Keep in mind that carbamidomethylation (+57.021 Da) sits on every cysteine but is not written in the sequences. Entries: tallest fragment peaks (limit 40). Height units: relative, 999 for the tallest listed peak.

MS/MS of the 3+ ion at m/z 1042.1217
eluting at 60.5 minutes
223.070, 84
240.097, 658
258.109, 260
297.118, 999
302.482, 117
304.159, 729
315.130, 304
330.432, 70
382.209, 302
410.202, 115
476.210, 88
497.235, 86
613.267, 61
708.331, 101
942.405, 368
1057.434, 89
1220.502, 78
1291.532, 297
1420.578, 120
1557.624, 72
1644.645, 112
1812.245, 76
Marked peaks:
m/z 297.118: b3-H2O
m/z 304.159: y2
m/z 240.097: b2-H2O
m/z 942.405: y8
m/z 315.130: b3
m/z 1291.532: y11
m/z 258.109: b2
m/z 1420.578: y12
m/z 410.202: b4-H2O
m/z 1644.645: y14
m/z 1057.434: y9
m/z 476.210: y4
m/z 497.235: b5-H2O
m/z 1220.502: y10
m/z 1557.624: y13
m/z 613.267: y5
Matches:
  EQGLSGTAFSPYELSHEAYDNTNHGDER (strong)
Mods: none
Calculated mass: 3123.3442 Da
Bond coverage: 12 of 27
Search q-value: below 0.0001
Measured neutral mass: 3123.343 Da
Order taken from the database: E1-Q2, L4-L14, N21-N23, G25-D26, E27-R28

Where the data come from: Sample origin: Microbacterium sp. Sample details: strain: HG3. Digestion enzyme: trypsin. MS used: Q Exactive HF.